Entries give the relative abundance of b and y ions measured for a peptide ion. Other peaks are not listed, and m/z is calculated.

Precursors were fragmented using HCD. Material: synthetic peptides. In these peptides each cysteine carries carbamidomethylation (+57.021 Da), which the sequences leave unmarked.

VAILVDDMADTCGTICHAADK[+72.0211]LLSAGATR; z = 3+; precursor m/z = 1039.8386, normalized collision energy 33
171.113 [667] = b2
175.119 [159] = y1
276.167 [64] = y2
284.197 [1000] = b3
347.204 [48] = y3
397.281 [381] = b4
404.225 [208] = y4
475.262 [161] = y5
496.349 [42] = b5
552.306 [87] = y10++
562.294 [387] = y6
623.344 [51] = y12++
675.378 [254] = y7
691.873 [37] = y13++
726.403 [61] = b7
788.462 [175] = y8
907.465 [90] = y17++
988.579 [433] = y9
1065.469 [30] = b20++
1095.518 [392] = y20++
1103.605 [241] = y10
1174.643 [424] = y11
1245.680 [445] = y12
1254.070 [299] = y23++
1311.583 [343] = y24++
1361.608 [55] = b13
1382.739 [366] = y13

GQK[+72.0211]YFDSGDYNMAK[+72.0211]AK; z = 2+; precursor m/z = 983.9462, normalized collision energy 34
147.113 [116] = y1
186.087 [183] = b2
218.150 [188] = y2
386.203 [1000] = b3
418.266 [376] = y3
489.303 [286] = y4
620.344 [148] = y5
734.387 [127] = y6
897.450 [128] = y7
1069.498 [174] = y9
1156.530 [316] = y10
1271.557 [208] = y11
1418.626 [255] = y12
1581.689 [125] = y13

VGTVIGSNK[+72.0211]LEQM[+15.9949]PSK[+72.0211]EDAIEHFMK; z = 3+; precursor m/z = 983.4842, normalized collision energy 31
147.113 [509] = y1
157.097 [447] = b2
213.114 [318] = y3++
258.145 [1000] = b3
278.153 [88] = y2
357.213 [535] = b4
425.222 [545] = y3
438.226 [48] = y7++
562.281 [479] = y4
614.351 [71] = b7
660.319 [160] = y10++
691.323 [351] = y5
723.369 [16] = b13++
728.394 [80] = b8
752.361 [365] = y12++
771.895 [59] = b14++
804.407 [250] = y6
815.411 [89] = b15++
825.879 [11] = y13++
875.444 [306] = y7
889.908 [117] = y14++
954.429 [27] = y15++
990.471 [286] = y8
1037.504 [127] = b18++
1041.594 [36] = b10
1111.029 [123] = y17++
1119.514 [154] = y9
1129.565 [10] = b20++
1168.051 [56] = y18++
1194.086 [59] = b21++
1240.078 [211] = y20++
1262.615 [32] = b22++
1296.620 [74] = y21++
1298.695 [45] = b12
1319.630 [108] = y10
1396.678 [39] = y23++
1406.662 [148] = y11
1445.730 [11] = b13
1503.715 [758] = y12

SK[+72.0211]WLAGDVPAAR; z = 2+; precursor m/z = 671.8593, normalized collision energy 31
175.119 [122] = y1
246.156 [20] = y2
288.155 [1000] = b2
317.193 [18] = y3
414.246 [288] = y4
465.240 [46] = b8++
474.235 [582] = b3
513.314 [571] = y5
513.766 [2] = b9++
528.285 [30] = y10++
584.803 [6] = b11++
587.319 [128] = b4
628.341 [120] = y6
628.343 [120] = y11++
658.356 [41] = b5
685.363 [401] = y7
756.400 [749] = y8
830.404 [5] = b7
869.484 [426] = y9
1055.563 [516] = y10

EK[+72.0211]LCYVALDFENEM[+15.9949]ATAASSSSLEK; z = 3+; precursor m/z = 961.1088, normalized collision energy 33
147.113 [327] = y1
276.155 [166] = y2
330.166 [528] = b2
389.239 [114] = y3
443.250 [345] = b3
476.271 [342] = y4
563.304 [292] = y5
599.785 [52] = y12++
650.336 [330] = y6
737.368 [724] = y7
808.405 [924] = y8
865.412 [924] = b6
879.442 [757] = y9
936.450 [757] = b7
980.490 [1000] = y10
1051.527 [912] = y11
1160.011 [67] = b20++
1441.647 [111] = y14
1570.690 [64] = y15

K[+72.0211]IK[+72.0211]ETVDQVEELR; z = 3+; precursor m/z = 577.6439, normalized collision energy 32
175.119 [1000] = y1
273.648 [7] = y4++
288.203 [87] = y2
314.207 [67] = b2
322.187 [13] = b4++
372.711 [63] = b5++
417.246 [84] = y3
444.725 [30] = y7++
479.758 [32] = b7++
514.324 [78] = b3
546.288 [368] = y4
643.366 [67] = b4
645.357 [165] = y5
657.843 [2] = b10++
722.364 [3] = b11++
744.414 [82] = b5
773.415 [46] = y6
888.442 [118] = y7
958.509 [12] = b7
987.511 [15] = y8
1086.568 [7] = b8
1185.636 [7] = b9

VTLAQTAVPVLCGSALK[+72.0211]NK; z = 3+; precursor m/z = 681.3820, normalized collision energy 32
131.081 [198] = y2++
147.113 [1000] = y1
201.123 [363] = b2
261.156 [774] = y2
314.207 [260] = b3
366.716 [21] = y6++
385.245 [161] = b4
395.227 [117] = y7++
461.272 [834] = y3
475.242 [67] = y8++
513.303 [236] = b5
574.356 [267] = y4
614.351 [305] = b6
645.393 [312] = y5
685.388 [499] = b7
714.898 [105] = y13++
732.425 [227] = y6
784.456 [447] = b8
789.446 [834] = y7
881.509 [151] = b9
949.477 [42] = y8
980.578 [131] = b10
1093.662 [19] = b11
1529.836 [49] = y14

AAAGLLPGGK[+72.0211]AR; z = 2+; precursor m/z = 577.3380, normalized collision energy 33
143.081 [48] = b2
175.119 [38] = y1
214.119 [17] = b3
246.156 [7] = y2
271.140 [73] = b4
329.188 [79] = y6++
384.224 [143] = b5
385.730 [12] = y7++
497.308 [22] = b6
503.294 [10] = y4
560.315 [52] = y5
657.368 [1000] = y6
770.452 [200] = y7
883.536 [35] = y8
940.557 [57] = y9
1011.595 [18] = y10

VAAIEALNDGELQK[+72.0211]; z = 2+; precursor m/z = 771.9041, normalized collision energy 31
171.113 [856] = b2
219.134 [3] = y1
242.150 [1000] = b3
347.193 [30] = y2
355.234 [98] = b4
438.209 [17] = y7++
460.277 [3] = y3
484.277 [62] = b5
555.314 [269] = b6
589.319 [74] = y4
646.341 [224] = y5
668.398 [4] = b7
761.368 [172] = y6
782.441 [15] = b8
875.411 [383] = y7
897.468 [19] = b9
988.495 [292] = y8
1059.532 [529] = y9
1188.574 [743] = y10
1301.658 [178] = y11
1372.695 [126] = y12

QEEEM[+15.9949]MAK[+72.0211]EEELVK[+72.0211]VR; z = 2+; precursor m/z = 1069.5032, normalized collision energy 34
175.119 [1000] = y1
258.108 [201] = b2
274.187 [208] = y2
387.151 [236] = b3
474.303 [677] = y3
573.372 [326] = y4
686.456 [237] = y5
815.499 [265] = y6
944.541 [682] = y7
1073.584 [967] = y8
1273.700 [971] = y9
1344.737 [872] = y10

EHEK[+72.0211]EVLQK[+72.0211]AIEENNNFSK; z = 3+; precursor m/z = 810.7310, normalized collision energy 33
147.113 [168] = y1
234.145 [262] = y2
267.109 [163] = b2
363.159 [32] = b5++
381.213 [172] = y3
396.151 [124] = b3
412.693 [50] = b6++
469.235 [40] = b7++
495.256 [169] = y4
533.264 [16] = b8++
547.759 [31] = y9++
596.267 [226] = b4
609.299 [159] = y5
633.322 [395] = b9++
668.841 [48] = b10++
723.342 [370] = y6
725.310 [532] = b5
824.378 [1000] = b6
852.385 [542] = y7
937.463 [604] = b7
981.427 [988] = y8
1065.521 [786] = b8
1082.542 [516] = y17++
1094.511 [691] = y9
1165.548 [530] = y10
1265.637 [163] = b9
1336.674 [184] = b10
1365.664 [163] = y11

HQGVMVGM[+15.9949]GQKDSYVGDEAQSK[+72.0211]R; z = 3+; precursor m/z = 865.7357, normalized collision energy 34
175.119 [147] = y1
266.125 [533] = b2
323.146 [84] = b3
375.235 [38] = y2
422.215 [214] = b4
462.267 [98] = y3
553.255 [134] = b5
590.326 [107] = y4
642.795 [50] = b12++
652.324 [176] = b6
661.363 [205] = y5
686.311 [29] = b13++
709.345 [99] = b7
777.873 [45] = y13++
790.405 [326] = y6
856.380 [50] = b8
905.432 [146] = y7
913.402 [27] = b9
962.454 [1000] = y8
972.442 [67] = y17++
1021.976 [28] = y18++
1041.460 [80] = b10
1061.522 [440] = y9
1087.496 [34] = y19++
1165.541 [59] = y21++
1224.585 [224] = y10
1229.570 [29] = y22++
1311.618 [364] = y11
1426.645 [300] = y12
1554.739 [76] = y13
1739.819 [24] = y15